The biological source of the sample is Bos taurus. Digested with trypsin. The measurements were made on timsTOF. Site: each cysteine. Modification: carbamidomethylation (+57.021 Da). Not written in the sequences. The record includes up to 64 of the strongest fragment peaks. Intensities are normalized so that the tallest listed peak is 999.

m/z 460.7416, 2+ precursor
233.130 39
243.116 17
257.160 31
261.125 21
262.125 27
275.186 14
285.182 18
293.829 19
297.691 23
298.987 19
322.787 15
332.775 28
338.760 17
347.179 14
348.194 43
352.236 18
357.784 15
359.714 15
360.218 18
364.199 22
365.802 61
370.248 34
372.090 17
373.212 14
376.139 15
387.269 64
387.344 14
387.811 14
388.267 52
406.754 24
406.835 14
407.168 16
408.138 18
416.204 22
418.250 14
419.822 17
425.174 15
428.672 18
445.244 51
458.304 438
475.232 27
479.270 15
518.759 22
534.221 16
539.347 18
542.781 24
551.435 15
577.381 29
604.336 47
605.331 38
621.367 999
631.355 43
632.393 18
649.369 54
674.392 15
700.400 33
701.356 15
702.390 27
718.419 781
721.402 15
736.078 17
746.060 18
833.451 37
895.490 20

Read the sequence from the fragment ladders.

The 2+ precursor ion, m/z 460.7416, has neutral mass 919.469 Da.

Starting from water plus a proton (19.018), the y series reads from the C-terminus:
y ion 387.269: +368.251 = a stretch of undetermined residues
y ion 458.304: +71.035 = A
y ion 621.367: +163.063 = Y
y ion 718.419: +97.052 = P
y ion 833.451: +115.032 = D
Gap from the last y ion to MH+: 87.02 = S

So far the sequence reads SDPYA[368.251 Da], with masses in place of the unread parts.

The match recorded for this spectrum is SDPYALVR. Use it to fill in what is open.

LVR weighs 368.254, for the gap of 368.251.
Peptide mass: 919.476 Da (calculated).

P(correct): 99%
Peak identities: 387.27 [y3], 458.30 [y4], 621.37 [y5], 718.42 [y6], 359.71 [y6 2+], 833.45 [y7], 534.22 [b5], 257.16 [y2-NH3], 370.25 [y3-NH3], 604.34 [y5-NH3], 445.24 [PYAL internal]